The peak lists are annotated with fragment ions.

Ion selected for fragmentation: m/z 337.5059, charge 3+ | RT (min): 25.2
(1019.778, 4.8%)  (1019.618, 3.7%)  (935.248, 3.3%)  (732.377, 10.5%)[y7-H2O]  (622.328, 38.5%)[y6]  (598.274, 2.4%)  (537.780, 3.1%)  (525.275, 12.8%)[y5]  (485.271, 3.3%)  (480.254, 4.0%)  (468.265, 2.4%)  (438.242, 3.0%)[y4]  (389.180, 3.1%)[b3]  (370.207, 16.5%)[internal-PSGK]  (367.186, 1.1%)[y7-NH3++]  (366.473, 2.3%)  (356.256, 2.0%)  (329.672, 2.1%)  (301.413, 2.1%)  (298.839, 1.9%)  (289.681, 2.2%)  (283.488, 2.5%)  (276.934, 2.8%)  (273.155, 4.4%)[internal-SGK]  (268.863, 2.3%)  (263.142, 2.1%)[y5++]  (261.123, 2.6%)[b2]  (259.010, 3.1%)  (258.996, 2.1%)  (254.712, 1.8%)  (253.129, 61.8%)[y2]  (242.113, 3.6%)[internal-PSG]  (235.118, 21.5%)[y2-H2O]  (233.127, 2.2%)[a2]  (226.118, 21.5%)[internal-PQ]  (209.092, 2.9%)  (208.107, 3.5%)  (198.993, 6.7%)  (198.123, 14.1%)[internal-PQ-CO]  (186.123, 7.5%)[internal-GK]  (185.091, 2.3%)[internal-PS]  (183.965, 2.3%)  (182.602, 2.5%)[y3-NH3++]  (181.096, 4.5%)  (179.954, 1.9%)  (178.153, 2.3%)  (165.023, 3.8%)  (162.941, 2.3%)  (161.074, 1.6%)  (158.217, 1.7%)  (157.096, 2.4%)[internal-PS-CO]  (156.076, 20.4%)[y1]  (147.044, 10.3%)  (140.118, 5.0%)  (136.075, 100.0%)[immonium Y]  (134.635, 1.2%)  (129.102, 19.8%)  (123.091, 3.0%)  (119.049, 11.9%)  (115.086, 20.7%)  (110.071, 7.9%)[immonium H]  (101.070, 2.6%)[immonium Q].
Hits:
1) YPQPSGKPH [0.99]
Formula: C46H67N13O13 | Monoisotopic mass: 1009.4981 Da | Mass error: -2.2 ppm | Protein match: Transcription factor HIVEP3 (HIVEP3, Q5T1R4) | Protein positions: 1534-1542

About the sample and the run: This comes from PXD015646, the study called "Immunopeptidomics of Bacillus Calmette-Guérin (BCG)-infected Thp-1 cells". Experimental condition: organism: Homo sapiens infected with Mycobacterium bovis BCG; strain: THP-1; material: macrophage-like cells (PMA-differentiated); treatment: infection with BCG-GFP; extract: HLA class I-bound peptides (W6/32 immunoprecipitation); fraction: pooled even HPLC fractions. Undigested sample; no protease applied. The peptides were measured on Orbitrap Fusion Lumos.